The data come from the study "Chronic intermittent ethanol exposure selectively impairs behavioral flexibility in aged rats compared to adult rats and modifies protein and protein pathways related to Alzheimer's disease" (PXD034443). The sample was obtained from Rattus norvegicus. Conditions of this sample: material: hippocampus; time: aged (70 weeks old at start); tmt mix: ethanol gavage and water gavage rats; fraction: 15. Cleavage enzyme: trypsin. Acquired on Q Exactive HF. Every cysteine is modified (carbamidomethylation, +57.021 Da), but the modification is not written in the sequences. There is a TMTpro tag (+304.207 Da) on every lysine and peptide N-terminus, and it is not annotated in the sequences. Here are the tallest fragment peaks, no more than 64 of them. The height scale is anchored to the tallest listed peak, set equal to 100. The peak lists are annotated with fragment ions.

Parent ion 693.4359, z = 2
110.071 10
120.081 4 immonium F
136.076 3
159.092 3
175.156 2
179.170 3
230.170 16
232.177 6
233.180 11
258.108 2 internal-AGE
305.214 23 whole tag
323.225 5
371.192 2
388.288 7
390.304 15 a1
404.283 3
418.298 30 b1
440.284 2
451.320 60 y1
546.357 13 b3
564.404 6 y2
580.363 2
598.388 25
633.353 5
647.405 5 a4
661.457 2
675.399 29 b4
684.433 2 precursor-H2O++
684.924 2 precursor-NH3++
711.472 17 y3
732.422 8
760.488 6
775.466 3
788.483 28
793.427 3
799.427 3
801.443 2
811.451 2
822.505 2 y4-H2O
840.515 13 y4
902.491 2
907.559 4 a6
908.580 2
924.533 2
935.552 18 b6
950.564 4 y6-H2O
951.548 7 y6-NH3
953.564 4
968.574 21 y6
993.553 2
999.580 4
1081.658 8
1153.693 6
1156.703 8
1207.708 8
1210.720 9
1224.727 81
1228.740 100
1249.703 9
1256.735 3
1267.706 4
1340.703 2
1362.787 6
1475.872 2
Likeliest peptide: LAGEFLK
Est. probability: 95%
Modified residues: only the fixed ones; Formula: C53[13C]14H110N10[15N]4O16; Calculated mass: 1384.8575 Da; Share of listed intensity explained: 40%; Cleavages seen: 5 of 6